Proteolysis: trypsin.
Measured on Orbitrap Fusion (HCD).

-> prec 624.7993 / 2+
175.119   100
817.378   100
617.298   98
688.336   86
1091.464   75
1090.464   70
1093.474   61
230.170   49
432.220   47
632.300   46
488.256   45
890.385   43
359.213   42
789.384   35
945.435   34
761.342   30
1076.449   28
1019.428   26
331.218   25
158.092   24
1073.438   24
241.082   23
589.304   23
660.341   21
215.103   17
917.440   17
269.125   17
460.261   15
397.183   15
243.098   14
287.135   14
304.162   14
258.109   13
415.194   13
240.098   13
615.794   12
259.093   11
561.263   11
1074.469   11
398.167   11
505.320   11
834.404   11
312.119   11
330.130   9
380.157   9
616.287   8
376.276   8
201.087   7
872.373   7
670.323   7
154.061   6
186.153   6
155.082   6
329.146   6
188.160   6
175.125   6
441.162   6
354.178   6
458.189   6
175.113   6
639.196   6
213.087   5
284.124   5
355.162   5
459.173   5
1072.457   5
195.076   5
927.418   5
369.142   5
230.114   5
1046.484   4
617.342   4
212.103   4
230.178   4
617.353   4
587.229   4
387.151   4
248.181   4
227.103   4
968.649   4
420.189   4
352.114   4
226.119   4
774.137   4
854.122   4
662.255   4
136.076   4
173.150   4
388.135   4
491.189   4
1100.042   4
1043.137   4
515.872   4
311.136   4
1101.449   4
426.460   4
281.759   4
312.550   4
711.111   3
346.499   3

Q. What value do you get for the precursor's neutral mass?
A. 1247.584 Da, the result of (m/z minus 1.00728) times 2.

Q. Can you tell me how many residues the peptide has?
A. The peptide has 8 residues.

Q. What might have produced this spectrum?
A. (+229.16)-EEEAEQER
Est. probability: 99%

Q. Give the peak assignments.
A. 175.119 -> y1, 817.378 -> b5, 617.298 -> b3, 688.336 -> b4, 230.170 -> cleaved tag, 432.220 -> y3, 632.300 -> y5, 488.256 -> b2, 890.385 -> y7, 359.213 -> b1, 789.384 -> a5, 945.435 -> b6, 761.342 -> y6, 331.218 -> a1, 158.092 -> y1-17, 241.082 -> internal EE-18, 589.304 -> a3, 660.341 -> a4, 917.440 -> a6, 460.261 -> a2, 287.135 -> y2-17, 304.162 -> y2, 258.109 -> internal EQ, 415.194 -> y3-17, 240.098 -> internal EQ-18, 615.794 -> precursor-18^2, 259.093 -> internal EE, 561.263 -> y4, 312.119 -> internal EEA-18, 330.130 -> internal EEA, 616.287 -> precursor-17^2, 201.087 -> internal EA, 872.373 -> y7-18, 670.323 -> b4-18, 329.146 -> internal AEQ, 458.189 -> internal EAEQ, 459.173 -> internal EEAE, 927.418 -> b6-18, 369.142 -> internal EQE-18, 230.114 -> internal EQ-28, 387.151 -> internal EQE, 311.136 -> internal AEQ-18

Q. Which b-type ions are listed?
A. b1, b2, b3, b4, b5 and b6.